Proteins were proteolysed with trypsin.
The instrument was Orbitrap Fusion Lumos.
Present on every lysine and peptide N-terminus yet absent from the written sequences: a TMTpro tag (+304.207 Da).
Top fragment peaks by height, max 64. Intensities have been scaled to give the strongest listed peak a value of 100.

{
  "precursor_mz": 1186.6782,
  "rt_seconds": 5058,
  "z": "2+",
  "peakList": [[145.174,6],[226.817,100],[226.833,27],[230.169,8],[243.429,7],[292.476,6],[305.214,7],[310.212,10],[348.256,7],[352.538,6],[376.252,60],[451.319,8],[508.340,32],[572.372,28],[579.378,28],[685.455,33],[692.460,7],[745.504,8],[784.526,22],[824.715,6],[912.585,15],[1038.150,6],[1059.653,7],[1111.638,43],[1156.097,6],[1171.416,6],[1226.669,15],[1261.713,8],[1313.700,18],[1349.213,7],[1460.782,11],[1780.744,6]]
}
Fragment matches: y1 at 451.319, y2 at 508.340, y3 at 579.378, y4 at 692.460, y9 at 1111.638, y10 at 1226.669, y11 at 1313.700, y12 at 1460.782, b1 at 376.252, b3 at 572.372, b4 at 685.455, b5 at 784.526, b6 at 912.585, b7 at 1059.653, b9 at 1261.713, a1 at 348.256, internal PVI at 310.212, whole tag at 305.214
Match: APVIVQFSN[+0.9840]GGASFIAGK
Estimated confidence: 0.99
PTMs: deamidation on N9; Precursor mass error: +0.9 ppm; Explained intensity: 64%